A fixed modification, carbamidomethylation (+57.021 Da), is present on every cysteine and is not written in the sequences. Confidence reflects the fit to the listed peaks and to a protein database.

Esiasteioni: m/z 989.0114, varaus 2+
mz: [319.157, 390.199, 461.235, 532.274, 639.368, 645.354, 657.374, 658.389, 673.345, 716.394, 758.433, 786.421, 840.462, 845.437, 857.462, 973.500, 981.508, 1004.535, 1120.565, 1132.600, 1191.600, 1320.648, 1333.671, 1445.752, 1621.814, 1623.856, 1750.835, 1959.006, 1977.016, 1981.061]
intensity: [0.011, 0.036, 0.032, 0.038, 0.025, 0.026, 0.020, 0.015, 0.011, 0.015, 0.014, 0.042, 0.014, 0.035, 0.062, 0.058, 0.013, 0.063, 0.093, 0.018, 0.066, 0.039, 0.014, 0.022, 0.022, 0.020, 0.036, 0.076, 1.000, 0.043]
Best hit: LIESK[hydroxyisobutyryl]EAFQEALAAAGDK (good)
Chemical formula: C87H141N21O31; Calculated monoisotopic mass: 1976.0102 Da; Explained intensity: 90%; Bond coverage: 13 of 17; Protein: Thioredoxin (Txn, P10639); Position in protein: 4-21; Protein's organism: Mus musculus; Neutral mass: 1976.008 Da; Order not fixed by the main ion series: S4-K5, G16-K18
Fragment assignments: 1977.016 precursor, 1120.565 y11, 1191.600 y12, 1004.535 b8, 857.462 b7, 973.500 y10, 786.421 b6, 1320.648 y13, 532.274 y6, 390.199 y4, 1750.835 y16, 845.437 y9, 461.235 y5, 645.354 y7, 639.368 b5-H2O, 1621.814 y15, 1445.752 b12, 657.374 b5, 1132.600 b9, 716.394 y8, 758.433 a6, 319.157 y3

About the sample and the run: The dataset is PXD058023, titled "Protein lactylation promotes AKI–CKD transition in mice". The sample under study is from Mus musculus. Recorded for this sample: material: kidney. Enzymatic digestion was performed using trypsin. The instrument used was timsTOF Pro. The software merged each recognised isotope cluster into one peak at charge 1.